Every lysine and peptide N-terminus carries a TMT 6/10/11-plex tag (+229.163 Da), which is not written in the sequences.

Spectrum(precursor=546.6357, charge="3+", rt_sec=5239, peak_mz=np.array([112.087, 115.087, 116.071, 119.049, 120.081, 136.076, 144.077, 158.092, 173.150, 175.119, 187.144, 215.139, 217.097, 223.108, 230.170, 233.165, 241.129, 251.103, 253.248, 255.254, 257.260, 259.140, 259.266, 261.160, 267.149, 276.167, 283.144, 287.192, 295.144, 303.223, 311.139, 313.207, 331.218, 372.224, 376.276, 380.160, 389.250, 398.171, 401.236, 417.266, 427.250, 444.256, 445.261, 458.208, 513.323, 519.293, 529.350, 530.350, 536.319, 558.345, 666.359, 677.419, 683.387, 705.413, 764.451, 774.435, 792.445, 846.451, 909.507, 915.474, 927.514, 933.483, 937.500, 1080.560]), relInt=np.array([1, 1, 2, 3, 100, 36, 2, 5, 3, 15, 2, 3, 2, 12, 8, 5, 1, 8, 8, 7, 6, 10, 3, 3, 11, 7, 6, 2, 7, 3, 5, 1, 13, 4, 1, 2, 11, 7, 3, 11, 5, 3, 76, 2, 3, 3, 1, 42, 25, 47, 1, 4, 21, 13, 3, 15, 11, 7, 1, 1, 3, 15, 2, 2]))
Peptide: TNIFSYFFLTR - 0.99
Modified residues: only the fixed ones
Elemental formula: C77[13C]4H117N16[15N]O19
Theoretical neutral mass: 1636.8816 Da
Mass error: +2.2 ppm
Share of listed intensity explained: 91%
Backbone bonds with an ion: 10 of 10
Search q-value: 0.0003
Source protein: NADPH-dependent aldehyde reductase 1 (KIW84_030484, A0A9D4XPH4)
Position in protein: 157-167
Species: Pisum sativum
Neutral mass: 1636.885 Da
Marked peaks: 112.087 = R-NH3 immonium, 120.081 = F immonium, 136.076 = Y immonium, 158.092 = y1-NH3, 175.119 = y1, 187.144 = internal-LT-CO, 215.139 = internal-LT, 223.108 = internal-SY-CO, 230.170 = whole tag, 233.165 = internal-IF-CO, 251.103 = internal-SY, 259.140 = y2-NH3, 261.160 = internal-IF, 267.149 = internal-FF-CO, 276.167 = y2, 283.144 = internal-YF-CO, 295.144 = internal-FF, 303.223 = a1, 311.139 = internal-YF, 331.218 = b1, 372.224 = y3-NH3, 380.160 = internal-FSY-H2O, 389.250 = y3, 398.171 = internal-FSY, 417.266 = a2, 427.250 = b2-H2O, 445.261 = b2, 458.208 = internal-YFF, 519.293 = y4-NH3, 530.350 = a3, 536.319 = y4, 558.345 = b3, 666.359 = y5-NH3, 677.419 = a4, 683.387 = y5, 705.413 = b4, 764.451 = a5, 774.435 = b5-H2O, 792.445 = b5, 846.451 = y6, 915.474 = y7-H2O, 933.483 = y7, 937.500 = b6-H2O, 1080.560 = y8

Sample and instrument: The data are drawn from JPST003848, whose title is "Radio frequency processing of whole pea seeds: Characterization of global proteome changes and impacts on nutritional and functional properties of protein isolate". Material from Lathyrus oleraceus subsp. oleraceus was analysed. Conditions of this sample: material: seed protein isolate. enzyme=trypsin. Recorded on Q Exactive.